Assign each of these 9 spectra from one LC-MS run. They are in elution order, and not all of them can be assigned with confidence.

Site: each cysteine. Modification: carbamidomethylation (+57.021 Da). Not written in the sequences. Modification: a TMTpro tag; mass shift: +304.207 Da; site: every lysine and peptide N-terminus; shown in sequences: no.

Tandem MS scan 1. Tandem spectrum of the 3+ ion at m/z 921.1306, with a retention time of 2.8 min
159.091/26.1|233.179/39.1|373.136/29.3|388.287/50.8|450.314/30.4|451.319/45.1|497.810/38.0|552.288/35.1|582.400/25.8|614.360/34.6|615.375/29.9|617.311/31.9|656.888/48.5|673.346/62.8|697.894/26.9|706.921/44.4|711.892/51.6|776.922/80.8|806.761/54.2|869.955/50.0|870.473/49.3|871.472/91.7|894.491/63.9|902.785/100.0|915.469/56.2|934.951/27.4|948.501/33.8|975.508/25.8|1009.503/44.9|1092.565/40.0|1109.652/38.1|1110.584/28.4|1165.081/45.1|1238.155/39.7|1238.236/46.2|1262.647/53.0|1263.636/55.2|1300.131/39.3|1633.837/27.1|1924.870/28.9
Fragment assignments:
451.319	y(1)
894.491	y(5)
1009.503	y(6)
497.810	b(3)(2+)
1109.652	b(4)
915.469	precursor-NH3(3+)
Best match: KQEDFM[Oxidation]TTM[Oxidation]DANEEK (confidence 65%)

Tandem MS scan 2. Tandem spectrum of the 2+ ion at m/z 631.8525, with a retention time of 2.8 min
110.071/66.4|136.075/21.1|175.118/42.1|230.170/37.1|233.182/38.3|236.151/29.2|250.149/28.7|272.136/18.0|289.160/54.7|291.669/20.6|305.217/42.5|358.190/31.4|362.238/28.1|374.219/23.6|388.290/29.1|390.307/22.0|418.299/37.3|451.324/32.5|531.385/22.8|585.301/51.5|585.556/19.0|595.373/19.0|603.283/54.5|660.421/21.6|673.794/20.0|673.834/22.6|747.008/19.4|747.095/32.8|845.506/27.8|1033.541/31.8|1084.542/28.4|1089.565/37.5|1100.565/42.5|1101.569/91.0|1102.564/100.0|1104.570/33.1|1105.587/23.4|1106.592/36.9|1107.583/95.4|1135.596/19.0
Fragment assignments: nothing assigned
Best match: not identified

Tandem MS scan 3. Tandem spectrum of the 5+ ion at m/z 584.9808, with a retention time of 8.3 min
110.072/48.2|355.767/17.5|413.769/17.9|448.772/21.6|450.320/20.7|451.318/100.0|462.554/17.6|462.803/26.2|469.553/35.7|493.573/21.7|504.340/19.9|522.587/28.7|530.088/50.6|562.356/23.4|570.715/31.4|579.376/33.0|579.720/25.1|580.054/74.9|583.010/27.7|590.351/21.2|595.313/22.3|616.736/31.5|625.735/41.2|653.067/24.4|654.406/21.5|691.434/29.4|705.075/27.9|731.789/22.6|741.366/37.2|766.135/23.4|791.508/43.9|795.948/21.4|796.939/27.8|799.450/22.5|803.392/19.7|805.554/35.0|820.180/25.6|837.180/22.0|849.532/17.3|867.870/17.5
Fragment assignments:
451.318	y(1)
579.376	y(2)
805.554	y(4)
504.340	b(5)(3+)
580.054	b(7)(3+)
625.735	b(8)(3+)
562.356	y(2)-NH3
110.072	H immonium
Best match: KVIEKVQHIQLLQK (confidence 55%)

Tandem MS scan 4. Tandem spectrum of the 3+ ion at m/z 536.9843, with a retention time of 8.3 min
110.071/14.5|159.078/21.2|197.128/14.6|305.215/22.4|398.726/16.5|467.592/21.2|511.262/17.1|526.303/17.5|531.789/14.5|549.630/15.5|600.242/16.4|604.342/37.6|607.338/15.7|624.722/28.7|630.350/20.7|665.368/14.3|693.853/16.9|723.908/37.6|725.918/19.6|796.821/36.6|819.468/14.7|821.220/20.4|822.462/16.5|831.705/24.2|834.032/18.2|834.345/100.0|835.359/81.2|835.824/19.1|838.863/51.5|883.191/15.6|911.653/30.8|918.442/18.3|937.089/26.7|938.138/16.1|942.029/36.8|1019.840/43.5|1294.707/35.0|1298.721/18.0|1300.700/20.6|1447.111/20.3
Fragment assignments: nothing assigned
Best match: no confident match

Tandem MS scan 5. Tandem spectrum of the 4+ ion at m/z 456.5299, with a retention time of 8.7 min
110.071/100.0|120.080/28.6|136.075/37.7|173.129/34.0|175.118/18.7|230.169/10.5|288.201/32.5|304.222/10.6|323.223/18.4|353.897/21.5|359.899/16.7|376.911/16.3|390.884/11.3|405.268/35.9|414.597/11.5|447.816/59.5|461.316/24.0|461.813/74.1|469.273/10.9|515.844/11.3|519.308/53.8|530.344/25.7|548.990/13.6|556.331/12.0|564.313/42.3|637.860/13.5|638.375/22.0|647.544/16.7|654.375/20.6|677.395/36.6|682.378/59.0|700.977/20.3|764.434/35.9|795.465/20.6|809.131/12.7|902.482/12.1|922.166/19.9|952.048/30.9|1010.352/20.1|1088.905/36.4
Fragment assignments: nothing assigned
Best match: none found

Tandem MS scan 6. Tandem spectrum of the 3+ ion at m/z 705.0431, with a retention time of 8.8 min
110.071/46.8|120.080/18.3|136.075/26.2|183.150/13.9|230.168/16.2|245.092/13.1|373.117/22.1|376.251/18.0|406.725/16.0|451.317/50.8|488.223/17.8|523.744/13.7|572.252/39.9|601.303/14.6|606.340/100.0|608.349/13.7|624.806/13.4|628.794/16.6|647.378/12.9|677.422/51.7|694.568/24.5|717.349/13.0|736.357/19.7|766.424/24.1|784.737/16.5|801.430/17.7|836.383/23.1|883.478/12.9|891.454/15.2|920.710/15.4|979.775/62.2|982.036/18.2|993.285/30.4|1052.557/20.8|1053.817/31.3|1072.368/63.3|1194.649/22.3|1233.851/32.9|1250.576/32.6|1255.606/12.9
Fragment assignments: nothing assigned
Best match: no reliable match

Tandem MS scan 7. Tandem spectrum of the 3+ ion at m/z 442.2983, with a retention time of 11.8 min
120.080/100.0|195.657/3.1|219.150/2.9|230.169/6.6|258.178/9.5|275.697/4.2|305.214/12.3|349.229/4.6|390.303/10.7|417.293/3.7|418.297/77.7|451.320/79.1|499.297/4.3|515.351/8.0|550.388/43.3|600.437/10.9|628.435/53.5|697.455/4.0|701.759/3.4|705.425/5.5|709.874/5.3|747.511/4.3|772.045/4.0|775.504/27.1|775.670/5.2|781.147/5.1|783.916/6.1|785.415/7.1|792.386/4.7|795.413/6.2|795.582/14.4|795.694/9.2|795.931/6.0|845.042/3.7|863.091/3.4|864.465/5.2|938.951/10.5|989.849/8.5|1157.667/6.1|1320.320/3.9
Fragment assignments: nothing assigned
Best match: unassigned

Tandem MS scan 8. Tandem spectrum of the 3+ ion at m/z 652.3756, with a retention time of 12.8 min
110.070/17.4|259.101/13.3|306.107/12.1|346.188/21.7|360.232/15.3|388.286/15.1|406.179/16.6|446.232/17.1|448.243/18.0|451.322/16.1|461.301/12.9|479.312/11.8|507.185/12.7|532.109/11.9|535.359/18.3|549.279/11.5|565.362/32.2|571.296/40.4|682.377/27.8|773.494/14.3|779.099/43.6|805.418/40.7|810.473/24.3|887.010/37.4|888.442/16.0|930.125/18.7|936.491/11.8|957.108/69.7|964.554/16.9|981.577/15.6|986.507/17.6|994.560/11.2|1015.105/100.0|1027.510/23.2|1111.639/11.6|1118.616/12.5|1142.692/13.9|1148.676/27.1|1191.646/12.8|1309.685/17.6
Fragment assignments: nothing assigned
Best match: no peptide assigned

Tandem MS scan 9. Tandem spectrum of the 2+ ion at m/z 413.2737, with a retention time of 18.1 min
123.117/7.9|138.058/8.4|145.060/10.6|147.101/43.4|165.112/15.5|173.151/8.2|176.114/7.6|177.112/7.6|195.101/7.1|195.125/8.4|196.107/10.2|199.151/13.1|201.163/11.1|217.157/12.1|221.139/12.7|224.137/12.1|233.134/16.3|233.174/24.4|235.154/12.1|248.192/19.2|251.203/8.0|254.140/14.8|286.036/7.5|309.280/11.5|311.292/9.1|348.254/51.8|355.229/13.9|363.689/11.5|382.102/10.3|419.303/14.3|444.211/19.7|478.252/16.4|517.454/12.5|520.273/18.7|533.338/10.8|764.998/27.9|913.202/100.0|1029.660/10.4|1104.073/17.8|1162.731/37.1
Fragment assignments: nothing assigned
Best match: unassigned

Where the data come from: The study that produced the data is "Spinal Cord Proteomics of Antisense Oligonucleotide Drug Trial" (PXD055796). Species: Homo sapiens. The sample: run type: fraction series; material: spinal cord tissue; extract: high-pH reversed-phase peptide fraction; fraction: 60. Digestion enzyme: trypsin. Recorded with HCD fragmentation (instrument: Orbitrap Astral).